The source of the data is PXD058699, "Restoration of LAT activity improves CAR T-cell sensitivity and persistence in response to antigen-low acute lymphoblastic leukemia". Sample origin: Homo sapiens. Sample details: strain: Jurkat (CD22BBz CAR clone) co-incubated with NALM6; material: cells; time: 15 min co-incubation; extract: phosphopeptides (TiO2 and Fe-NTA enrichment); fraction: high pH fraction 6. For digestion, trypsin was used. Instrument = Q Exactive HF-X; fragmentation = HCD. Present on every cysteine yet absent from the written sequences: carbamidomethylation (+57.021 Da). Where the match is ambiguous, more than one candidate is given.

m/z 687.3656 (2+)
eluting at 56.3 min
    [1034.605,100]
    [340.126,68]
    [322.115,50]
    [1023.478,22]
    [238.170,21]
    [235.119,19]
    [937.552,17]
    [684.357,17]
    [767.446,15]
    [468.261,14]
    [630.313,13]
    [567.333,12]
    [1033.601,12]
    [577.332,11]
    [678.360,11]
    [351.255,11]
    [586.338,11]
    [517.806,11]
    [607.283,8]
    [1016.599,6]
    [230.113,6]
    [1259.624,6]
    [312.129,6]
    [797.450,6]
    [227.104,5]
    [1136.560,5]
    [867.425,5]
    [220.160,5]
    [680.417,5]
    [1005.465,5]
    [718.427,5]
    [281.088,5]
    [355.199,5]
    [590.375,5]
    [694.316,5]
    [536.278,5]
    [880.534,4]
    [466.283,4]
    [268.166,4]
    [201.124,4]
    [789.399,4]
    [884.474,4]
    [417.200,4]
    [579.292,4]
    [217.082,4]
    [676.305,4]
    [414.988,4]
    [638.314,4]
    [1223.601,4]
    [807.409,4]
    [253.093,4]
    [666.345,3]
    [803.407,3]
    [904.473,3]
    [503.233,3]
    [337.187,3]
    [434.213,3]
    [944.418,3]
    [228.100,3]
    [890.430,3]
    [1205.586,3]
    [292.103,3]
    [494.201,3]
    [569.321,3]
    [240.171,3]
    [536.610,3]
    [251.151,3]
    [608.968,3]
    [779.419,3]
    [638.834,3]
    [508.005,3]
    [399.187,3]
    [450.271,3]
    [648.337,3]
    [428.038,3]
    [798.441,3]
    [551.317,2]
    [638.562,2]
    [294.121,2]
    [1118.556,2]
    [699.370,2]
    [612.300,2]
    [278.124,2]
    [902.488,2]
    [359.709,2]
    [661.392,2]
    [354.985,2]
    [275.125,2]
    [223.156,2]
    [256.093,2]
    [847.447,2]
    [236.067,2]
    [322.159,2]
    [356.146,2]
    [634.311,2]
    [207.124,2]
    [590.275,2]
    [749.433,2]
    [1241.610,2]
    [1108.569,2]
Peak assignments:
- y2 +SK(+4.03), 238.170
- y3 +L, 351.255
- y4 +D, 466.283
- y5 +T, 567.333
- y6 +I, 680.417
- y7 +S, 767.446
- y8 +I, 880.534
- y9 +G, 937.552
- y10 +P, 1034.605
- y10²⁺, 517.806
- y11²⁺ +H, 586.338
- b3 +SDH, 340.126
- b5 +PG, 494.201
- b6 +I, 607.283
- b7 +S, 694.316
- b8 +I, 807.409
- b10 +TD, 1023.478
- b11 +L, 1136.560
- b12 +S, 1223.601
- b12²⁺, 612.300
- y2-H2O, 220.160
- y7-H2O, 749.433
- y10-H2O, 1016.599
- y11-H2O²⁺, 577.332
- b3-H2O, 322.115
- b7-H2O, 676.305
- b10-H2O, 1005.465
- b10-H2O²⁺, 503.233
- b11-H2O, 1118.556
- b12-H2O, 1205.586
- a3, 312.129
- a6, 579.292
- a11, 1108.569
- p-H2O²⁺, 678.360
- int. IS, 201.124
- int. HP-CO, 207.124
- int. TD, 217.082
- int. HP, 235.119
- int. DH, 253.093
- int. PGI, 268.166
- int. PGIS, 355.199
- int. SITD, 417.200
Assignment: SDHPGISITDLSK(+4.03)
Conf.: 99%
Other candidates: none close
Elemental formula: C58H92[2H]4N16O22
Calculated mass: 1372.7136 Da
Precursor error: +2.2 ppm
Matched intensity: 69%
Bond coverage: 11 of 12
Neutral mass: 1372.717 Da